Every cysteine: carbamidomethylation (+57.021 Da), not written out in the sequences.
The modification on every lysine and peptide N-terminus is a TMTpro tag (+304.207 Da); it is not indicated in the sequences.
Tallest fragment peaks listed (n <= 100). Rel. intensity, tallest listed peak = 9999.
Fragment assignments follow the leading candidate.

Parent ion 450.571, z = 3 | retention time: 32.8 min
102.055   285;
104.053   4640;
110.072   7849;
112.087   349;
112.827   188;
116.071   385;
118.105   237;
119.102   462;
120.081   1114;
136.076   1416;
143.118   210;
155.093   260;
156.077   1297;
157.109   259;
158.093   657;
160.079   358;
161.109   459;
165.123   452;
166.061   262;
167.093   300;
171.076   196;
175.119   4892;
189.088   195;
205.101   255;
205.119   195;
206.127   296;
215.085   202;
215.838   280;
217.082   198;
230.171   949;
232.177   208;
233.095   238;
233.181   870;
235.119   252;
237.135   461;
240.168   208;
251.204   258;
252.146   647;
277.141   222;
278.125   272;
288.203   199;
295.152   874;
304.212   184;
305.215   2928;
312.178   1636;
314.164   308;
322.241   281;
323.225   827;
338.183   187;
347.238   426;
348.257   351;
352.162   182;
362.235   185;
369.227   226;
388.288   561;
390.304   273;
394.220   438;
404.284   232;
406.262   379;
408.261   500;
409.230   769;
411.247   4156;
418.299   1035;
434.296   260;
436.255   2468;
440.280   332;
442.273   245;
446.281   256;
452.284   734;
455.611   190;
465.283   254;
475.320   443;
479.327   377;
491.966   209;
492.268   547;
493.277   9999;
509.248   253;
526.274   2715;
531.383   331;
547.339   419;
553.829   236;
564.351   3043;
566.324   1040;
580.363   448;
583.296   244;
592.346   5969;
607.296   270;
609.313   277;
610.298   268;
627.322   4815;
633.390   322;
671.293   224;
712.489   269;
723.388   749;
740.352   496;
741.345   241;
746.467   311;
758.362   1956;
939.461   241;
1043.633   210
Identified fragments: 175.119: y1 +R, 312.178: y2 +H, 411.247: y3 +V, 206.127: y3++, 526.274: y4 +D, 627.322: y5 +T, 314.164: y5++, 758.362: y6 +M, 436.255: b1 +M, 493.277: b2 +G, 592.346: b3 +V, 723.388: b4 +M, 939.461: b6 +TD, 157.109: y1-H2O, 158.093: y1-NH3, 295.152: y2-NH3, 394.220: y3-NH3, 509.248: y4-NH3, 609.313: y5-H2O, 610.298: y5-NH3, 740.352: y6-H2O, 408.261: a1, 465.283: a2, 564.351: a3, 189.088: TD-CO internal, 205.101: MT-CO internal, 215.085: MT-H2O internal, 217.082: TD internal, 233.095: MT internal, 237.135: VH internal, 352.162: DVH internal, 104.053: imm M, 110.072: imm H, 112.087: imm R-NH3, 305.215: tag ion
Suggested sequence: MGVMTDVHR
Probability correct: 99%
Not ruled out: n/a
Modifications: only the fixed ones
Calculated mass: 1348.6916 Da
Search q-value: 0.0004
Protein match: Non-structural maintenance of chromosomes element 1 homolog (NSMCE1, Q8WV22)
Organism: Homo sapiens
Observed mass: 1348.691 Da
Order not shown by the fragments: none

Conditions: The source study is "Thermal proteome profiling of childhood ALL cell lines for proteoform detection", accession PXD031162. The sample is from Homo sapiens. Sample conditions: material: cells; health: childhood B cell precursor acute lymphoblastic leukemia; extract: soluble protein after heat treatment; fraction: 55. Enzyme: trypsin. Instrument used: Q Exactive HF. Fragmentation used: HCD.